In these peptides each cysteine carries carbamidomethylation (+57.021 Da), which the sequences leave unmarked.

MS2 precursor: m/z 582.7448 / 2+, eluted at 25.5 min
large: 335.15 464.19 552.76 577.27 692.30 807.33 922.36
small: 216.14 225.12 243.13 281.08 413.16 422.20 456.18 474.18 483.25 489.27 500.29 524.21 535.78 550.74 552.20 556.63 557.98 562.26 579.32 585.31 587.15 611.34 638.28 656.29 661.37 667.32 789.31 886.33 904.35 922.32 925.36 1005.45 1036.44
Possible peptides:
  ELDDDIECR (99%)
PTMs: only the fixed ones; Elemental formula: C45H73N13O21S; Calculated mass: 1163.4765 Da; Explained intensity: 59%; Bonds covered: 6 of 8; Neutral mass: 1163.475 Da; Order not shown by the fragments: E1-L2, C8-R9
Labelled peaks: 225.12: b2-H2O | 243.13: b2 | 335.15: y2 | 464.19: y3 | 577.27: y4 | 692.30: y5 | 789.31: y6-H2O | 807.33: y6 | 904.35: y7-H2O | 922.36: y7

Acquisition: The sample was obtained from Flavobacterium johnsoniae. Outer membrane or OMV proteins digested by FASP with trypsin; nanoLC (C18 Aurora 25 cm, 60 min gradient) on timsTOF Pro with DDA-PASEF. Sample details: medium: CYE medium. The sample was digested using trypsin. Instrument of acquisition: timsTOF Pro.